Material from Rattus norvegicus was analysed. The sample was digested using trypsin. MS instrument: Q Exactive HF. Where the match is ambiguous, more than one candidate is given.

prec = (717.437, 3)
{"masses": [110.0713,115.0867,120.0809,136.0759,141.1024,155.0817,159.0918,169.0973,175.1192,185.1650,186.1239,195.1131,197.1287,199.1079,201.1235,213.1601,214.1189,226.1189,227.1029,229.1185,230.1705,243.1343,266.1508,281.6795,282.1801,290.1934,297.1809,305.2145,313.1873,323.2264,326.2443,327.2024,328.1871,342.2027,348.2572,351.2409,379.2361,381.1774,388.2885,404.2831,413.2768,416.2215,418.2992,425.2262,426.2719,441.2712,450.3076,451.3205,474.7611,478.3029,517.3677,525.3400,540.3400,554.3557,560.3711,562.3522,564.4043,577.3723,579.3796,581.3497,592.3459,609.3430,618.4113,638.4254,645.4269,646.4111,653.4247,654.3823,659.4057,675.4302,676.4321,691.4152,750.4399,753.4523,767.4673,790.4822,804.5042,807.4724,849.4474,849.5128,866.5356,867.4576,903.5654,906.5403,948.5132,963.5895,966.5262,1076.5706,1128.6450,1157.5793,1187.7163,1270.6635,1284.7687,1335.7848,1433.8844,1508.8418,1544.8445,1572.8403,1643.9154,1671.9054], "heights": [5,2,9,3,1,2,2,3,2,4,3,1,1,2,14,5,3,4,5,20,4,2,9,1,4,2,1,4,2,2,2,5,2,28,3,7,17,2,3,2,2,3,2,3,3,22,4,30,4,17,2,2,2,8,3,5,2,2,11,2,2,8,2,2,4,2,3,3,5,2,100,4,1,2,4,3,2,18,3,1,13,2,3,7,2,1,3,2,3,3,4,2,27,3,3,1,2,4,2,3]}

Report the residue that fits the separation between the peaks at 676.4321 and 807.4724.
The separation is 131.0403, consistent with methionine (M) at residue mass 131.0405.

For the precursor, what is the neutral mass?
Take the m/z, subtract 1.00728, multiply what remains by 3, and you get 2149.289 Da.

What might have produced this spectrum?
DIIVIVNVPPAIVMPQK[TMTpro] [99%]

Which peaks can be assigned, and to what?
141.1024 internal-PA-CO
169.0973 internal-PA
185.1650 internal-IV-CO
186.1239 internal-VN-CO
195.1131 internal-PP
197.1287 internal-VP
201.1235 a2
213.1601 internal-IV
214.1189 internal-VN
226.1189 internal-PQ
229.1185 b2
266.1508 internal-PPA
281.6795 y2-NH3 2+
282.1801 internal-PAI
290.1934 y2 2+
305.2145 tag ion
313.1873 internal-VNV
326.2443 internal-IIV
327.2024 internal-IVN
342.2027 b3
379.2361 internal-PPAI
413.2768 a4
426.2719 internal-VIVN
441.2712 b4
451.3205 y1
478.3029 internal-PPAIV
554.3557 b5
562.3522 y2-NH3
579.3796 y2
609.3430 internal-PPAIVM
653.4247 b6
659.4057 y3-NH3
676.4321 y3
750.4399 b7-NH3
767.4673 b7
807.4724 y4
849.5128 b8-NH3
866.5356 b8
906.5403 y5
963.5895 b9
1187.7163 y8
1284.7687 y9

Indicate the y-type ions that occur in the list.
y1, y2, y3, y4, y5, y8 and y9.

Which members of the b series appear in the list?
b2, b3, b4, b5, b6, b7, b8 and b9.

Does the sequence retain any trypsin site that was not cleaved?
No missed sites.

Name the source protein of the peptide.
Neural cell adhesion molecule 2 (Ncam2, Q6RKB3), residues 200 to 216.